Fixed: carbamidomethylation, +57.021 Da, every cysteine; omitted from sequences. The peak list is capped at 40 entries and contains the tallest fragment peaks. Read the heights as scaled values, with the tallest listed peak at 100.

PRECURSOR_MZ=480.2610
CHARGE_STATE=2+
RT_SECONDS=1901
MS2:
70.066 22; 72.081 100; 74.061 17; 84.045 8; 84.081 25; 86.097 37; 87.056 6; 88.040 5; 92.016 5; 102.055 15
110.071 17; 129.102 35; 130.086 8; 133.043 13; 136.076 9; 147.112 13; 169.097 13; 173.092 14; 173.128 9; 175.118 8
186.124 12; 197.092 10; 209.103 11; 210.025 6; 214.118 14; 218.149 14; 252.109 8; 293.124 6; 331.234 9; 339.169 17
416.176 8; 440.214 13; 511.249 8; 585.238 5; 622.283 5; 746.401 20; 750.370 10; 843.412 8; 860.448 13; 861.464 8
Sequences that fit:
1. VNSDNVIAK 99%
Modifications: none
Chemical formula: C40H70N12O15
Calculated monoisotopic mass: 958.5084 Da
Explained intensity: 58%
Bond coverage: 6 of 8
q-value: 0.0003
Organism: Drosophila melanogaster
Neutral mass: 958.507 Da
Labelled peaks: 72.081 -> V immonium, 86.097 -> L/I immonium, 129.102 -> y1-H2O, 84.081 -> K-NH3 immonium, 746.401 -> y7, 214.118 -> b2, 218.149 -> y2, 860.448 -> y8, 147.112 -> y1, 186.124 -> a2, 197.092 -> b2-NH3, 331.234 -> y3, 416.176 -> b4, 130.086 -> y1-NH3, 843.412 -> y8-NH3, 87.056 -> N immonium, 88.040 -> D immonium

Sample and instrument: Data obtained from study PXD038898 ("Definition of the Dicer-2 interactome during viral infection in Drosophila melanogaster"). The origin of the sample is Drosophila melanogaster. The study maps in vivo protein partners of Dicer-2 in adult fruit flies by anti-GFP immunoprecipitation and mass spectrometry. Dicer-2 null flies complemented with wild-type, helicase-mutant or RNase III-mutant GFP::Dicer-2 were compared with control lines (wild-type and GFP-expressing) after mock (TRIS) or Drosophila C virus injection, in triplicate. Sample details: material: whole adult flies; extract: anti-GFP immunoprecipitate. Protease used: trypsin. Spectrometer: Q Exactive.